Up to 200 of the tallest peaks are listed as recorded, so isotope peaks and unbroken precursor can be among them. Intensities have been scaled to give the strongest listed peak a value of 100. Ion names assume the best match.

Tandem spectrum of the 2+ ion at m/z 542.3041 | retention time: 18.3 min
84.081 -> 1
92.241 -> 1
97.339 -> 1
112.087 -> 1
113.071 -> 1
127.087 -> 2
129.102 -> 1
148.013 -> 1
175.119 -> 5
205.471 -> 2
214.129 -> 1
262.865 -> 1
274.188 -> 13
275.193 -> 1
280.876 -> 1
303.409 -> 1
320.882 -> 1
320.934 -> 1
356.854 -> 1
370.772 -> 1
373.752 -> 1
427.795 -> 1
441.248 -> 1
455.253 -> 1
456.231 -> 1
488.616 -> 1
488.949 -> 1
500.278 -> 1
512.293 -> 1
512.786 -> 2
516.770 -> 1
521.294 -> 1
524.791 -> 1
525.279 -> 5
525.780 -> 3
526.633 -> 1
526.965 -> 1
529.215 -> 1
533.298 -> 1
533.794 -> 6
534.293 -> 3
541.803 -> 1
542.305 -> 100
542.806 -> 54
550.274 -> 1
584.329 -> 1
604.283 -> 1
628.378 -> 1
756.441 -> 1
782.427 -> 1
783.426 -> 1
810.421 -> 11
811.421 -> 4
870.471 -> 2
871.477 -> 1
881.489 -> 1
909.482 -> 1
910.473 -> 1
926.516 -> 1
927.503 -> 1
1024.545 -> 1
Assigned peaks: 175.12 y1, 274.19 y2, 500.28 y4, 628.38 y5, 756.44 y6, 870.47 y7, 214.13 b1, 456.23 b3, 584.33 b4, 810.42 b6, 909.48 b7, 455.25 b7 2+, 782.43 a6, 881.49 a7, 533.30 parent-H2O 2+, 533.79 parent-NH3 2+, 542.31 parent 2+, 84.08 immonium K-NH3, 112.09 immonium R-NH3, 275.19 y2 13C, 534.29 parent-NH3 2+ 13C, 542.81 parent 2+ 13C, 783.43 a6 13C, 811.42 b6 13C, 871.48 y7 13C
Top hit: (cam)-RNQKPEVR
Conf.: 55%
Other candidates: none in contention
Observed mass: 1082.594 Da

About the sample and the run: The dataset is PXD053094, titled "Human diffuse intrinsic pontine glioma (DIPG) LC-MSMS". The sample was taken from Homo sapiens. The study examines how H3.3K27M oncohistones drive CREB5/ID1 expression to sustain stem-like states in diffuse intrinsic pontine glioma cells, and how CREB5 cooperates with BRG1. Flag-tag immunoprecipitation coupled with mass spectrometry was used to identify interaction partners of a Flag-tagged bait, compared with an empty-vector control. Recorded for this sample: material: anti-Flag immunoprecipitate from whole-cell lysate; extract: Flag affinity pull-down, SDS-PAGE gel bands. For digestion, trypsin was used. Instrument used: Q Exactive HF. Fragmentation used: HCD.